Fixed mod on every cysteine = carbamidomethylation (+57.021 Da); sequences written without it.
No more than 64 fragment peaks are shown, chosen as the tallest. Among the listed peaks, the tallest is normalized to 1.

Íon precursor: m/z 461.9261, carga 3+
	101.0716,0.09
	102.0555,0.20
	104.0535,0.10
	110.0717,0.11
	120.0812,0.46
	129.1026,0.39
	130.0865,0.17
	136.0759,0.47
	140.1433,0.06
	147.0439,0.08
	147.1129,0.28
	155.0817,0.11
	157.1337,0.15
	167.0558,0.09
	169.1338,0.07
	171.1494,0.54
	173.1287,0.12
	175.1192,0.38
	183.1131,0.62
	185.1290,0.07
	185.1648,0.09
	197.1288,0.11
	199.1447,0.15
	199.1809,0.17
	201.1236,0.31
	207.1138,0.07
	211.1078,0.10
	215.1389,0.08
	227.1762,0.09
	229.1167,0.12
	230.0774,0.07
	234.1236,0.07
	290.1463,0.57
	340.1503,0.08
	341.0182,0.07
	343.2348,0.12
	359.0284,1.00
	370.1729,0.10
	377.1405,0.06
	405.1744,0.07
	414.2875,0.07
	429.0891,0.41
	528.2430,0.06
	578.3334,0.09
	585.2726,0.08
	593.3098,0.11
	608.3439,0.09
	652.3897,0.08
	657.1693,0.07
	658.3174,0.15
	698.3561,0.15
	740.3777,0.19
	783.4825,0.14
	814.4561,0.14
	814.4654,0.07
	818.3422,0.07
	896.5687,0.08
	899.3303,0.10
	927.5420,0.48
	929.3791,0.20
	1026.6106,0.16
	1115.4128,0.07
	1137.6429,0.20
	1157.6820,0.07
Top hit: EVEVLVRPWEK
Assignment confidence: confident, 99%
Modifications: none
Chemical formula: C64H102N16O18
Monoisotopic mass: 1382.7558 Da
Precursor error: +0.5 ppm
Intensity explained: 25%
Bonds covered: 5 of 10
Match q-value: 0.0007
Neutral mass: 1382.756 Da
Peak annotations: 102.0555 [a1] | 129.1026 [y1-H2O] | 130.0865 [y1-NH3] | 147.1129 [y1] | 201.1236 [a2] | 211.1078 [b2-H2O] | 229.1167 [b2] | 340.1503 [b3-H2O] | 578.3334 [y9++] | 698.3561 [y5-NH3] | 814.4561 [y6] | 927.5420 [y7] | 1026.6106 [y8] | 1137.6429 [y9-H2O]

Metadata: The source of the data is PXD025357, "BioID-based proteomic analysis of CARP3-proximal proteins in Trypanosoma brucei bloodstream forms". Sample from Trypanosoma brucei. The study asks which proteins lie close to the flagellar tip protein CARP3, which is needed for social motility and tsetse fly salivary gland colonization in Trypanosoma brucei. Sample conditions: material: cells; time: bloodstream form. Cleaved with trypsin. The instrument in this experiment was Q Exactive. Processing: isotope clusters collapsed and converted to charge 1; other peaks left as measured.